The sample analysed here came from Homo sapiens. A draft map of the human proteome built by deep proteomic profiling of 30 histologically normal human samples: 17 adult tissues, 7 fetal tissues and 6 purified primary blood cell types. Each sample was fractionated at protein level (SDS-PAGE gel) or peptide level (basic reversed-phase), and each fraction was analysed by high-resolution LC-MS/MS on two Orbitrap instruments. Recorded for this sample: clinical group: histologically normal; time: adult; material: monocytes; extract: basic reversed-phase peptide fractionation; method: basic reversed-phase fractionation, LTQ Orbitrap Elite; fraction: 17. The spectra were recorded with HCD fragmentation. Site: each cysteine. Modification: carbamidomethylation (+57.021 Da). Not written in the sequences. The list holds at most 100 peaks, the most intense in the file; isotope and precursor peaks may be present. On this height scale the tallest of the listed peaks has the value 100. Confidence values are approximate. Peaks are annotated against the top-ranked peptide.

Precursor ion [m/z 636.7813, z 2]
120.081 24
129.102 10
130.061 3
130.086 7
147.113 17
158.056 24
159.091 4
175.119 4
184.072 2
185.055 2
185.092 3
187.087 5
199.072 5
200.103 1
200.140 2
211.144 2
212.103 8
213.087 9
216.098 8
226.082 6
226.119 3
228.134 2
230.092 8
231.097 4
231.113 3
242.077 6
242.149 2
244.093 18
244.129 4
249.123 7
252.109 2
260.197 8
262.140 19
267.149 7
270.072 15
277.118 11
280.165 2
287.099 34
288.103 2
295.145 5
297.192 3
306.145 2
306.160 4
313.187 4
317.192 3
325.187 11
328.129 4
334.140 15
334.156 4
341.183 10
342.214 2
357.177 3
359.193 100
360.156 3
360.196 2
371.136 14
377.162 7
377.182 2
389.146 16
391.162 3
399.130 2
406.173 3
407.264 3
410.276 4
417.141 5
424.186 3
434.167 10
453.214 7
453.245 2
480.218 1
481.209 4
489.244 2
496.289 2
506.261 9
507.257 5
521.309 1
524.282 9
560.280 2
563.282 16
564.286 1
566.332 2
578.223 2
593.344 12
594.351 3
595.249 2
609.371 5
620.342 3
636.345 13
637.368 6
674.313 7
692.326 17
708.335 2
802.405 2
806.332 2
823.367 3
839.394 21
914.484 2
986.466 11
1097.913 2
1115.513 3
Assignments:
120.081	immonium F
129.102	y1-H2O
130.061	a1
130.086	y1-NH3
147.113	y1
158.056	b1
185.092	int(PD-CO)
213.087	int(PD)
244.129	y2-H2O
249.123	int(EF-CO)
262.140	y2
267.149	int(FF-CO)
270.072	b2-NH3
277.118	int(EF)
287.099	b2
288.103	b2 13C
295.145	int(FF)
334.140	int(FEG)
341.183	y3-H2O
359.193	y3
360.156	int(FPD)
360.196	y3 13C
406.173	a3
417.141	b3-NH3
424.186	int(EFF)
434.167	b3
481.209	int(FFEG)
506.261	y4
563.282	y5
564.286	y5 13C
674.313	y6-H2O
692.326	y6
839.394	y7
986.466	y8
1115.513	y9
Sequence: [Carbamyl]-NEFFEGFPDK
Confidence: 99%
Also possible: none
Elemental formula: C59H77N13O19
Backbone bonds with an ion: 9 of 9
Species: Homo sapiens
Neutral mass: 1271.548 Da